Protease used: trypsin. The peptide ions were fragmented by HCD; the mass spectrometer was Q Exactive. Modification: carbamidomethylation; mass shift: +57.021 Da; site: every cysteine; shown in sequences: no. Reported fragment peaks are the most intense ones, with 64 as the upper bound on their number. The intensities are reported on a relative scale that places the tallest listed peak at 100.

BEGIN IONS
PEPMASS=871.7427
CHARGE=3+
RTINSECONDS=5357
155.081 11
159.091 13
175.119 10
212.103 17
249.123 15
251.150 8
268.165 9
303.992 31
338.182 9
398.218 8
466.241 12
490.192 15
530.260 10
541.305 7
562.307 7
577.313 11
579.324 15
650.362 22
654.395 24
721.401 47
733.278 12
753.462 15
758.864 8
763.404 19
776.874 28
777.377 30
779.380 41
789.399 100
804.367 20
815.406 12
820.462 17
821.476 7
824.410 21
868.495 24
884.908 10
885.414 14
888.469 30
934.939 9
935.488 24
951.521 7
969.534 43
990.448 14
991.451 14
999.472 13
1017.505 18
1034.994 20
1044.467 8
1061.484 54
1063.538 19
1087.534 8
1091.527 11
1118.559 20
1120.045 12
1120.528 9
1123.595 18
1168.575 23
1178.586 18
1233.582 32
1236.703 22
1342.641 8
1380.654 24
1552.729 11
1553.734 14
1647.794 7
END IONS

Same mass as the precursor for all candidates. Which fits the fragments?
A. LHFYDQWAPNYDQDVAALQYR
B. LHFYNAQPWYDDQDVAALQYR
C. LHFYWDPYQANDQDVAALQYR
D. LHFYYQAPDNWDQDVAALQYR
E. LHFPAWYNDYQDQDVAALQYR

Answer A: LHFYDQWAPNYDQDVAALQYR. b and y ions that find a matching peak: 16 for A, 12 for B, 12 for C, 12 for D and 12 for E.

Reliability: very strong
Identified fragments: Imm-W (159.09), y(1) (175.12), b(2) (251.15), y(2) (338.18), b(3) (398.22), y(3) (466.24), internal PNYD (490.19), y(4) (579.32), y(5) (650.36), y(6) (721.40), internal PNYDQD (733.28), y(13)(2+) (776.87), y(13)(2+) 13C (777.38), b(6) (804.37), y(7) (820.46), y(8) (935.49), b(7) (990.45), b(7) 13C (991.45), b(8)-NH3 (1044.47), b(8) (1061.48), y(10) (1178.59), y(13) (1552.73), y(13) 13C (1553.73)